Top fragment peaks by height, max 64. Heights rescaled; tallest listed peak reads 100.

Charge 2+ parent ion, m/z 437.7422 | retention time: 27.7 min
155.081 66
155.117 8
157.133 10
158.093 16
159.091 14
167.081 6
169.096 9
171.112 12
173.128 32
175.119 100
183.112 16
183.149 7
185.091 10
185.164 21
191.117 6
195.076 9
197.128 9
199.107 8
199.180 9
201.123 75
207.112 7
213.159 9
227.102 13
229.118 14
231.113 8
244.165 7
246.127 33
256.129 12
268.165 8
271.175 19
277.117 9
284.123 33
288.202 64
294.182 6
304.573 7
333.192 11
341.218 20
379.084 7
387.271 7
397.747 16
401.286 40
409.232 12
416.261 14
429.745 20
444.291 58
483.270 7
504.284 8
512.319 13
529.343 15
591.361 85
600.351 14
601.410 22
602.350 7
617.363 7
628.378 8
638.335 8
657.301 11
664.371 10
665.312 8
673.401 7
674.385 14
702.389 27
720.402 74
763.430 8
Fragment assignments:
y1	175.119
y5	591.361
y6	720.402
b2	155.081
y2	288.202
y4	444.291
b3	284.123
y6-H2O	702.389
int VL-CO	185.164
y2-NH3	271.175
y1-NH3	158.093
int PE	227.102
y7++	409.232
a3	256.129
int VL	213.159
int EF	277.117
int PE-CO	199.107
y3	387.271
Plausible peptides:
1. GPEFGVLR 0.99
Elemental formula: C40H63N11O11 | Mass error: -1.1 ppm | Share of listed intensity explained: 51% | Bond coverage: 7 of 7 | From protein: isoleucine--tRNA ligase (LOC107765258, A0A1S3XHC9) | Precursor neutral mass: 873.470 Da

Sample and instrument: This sample is of Nicotiana benthamiana origin. Protease: trypsin. Note that the data were acquired on Q Exactive with HCD fragmentation.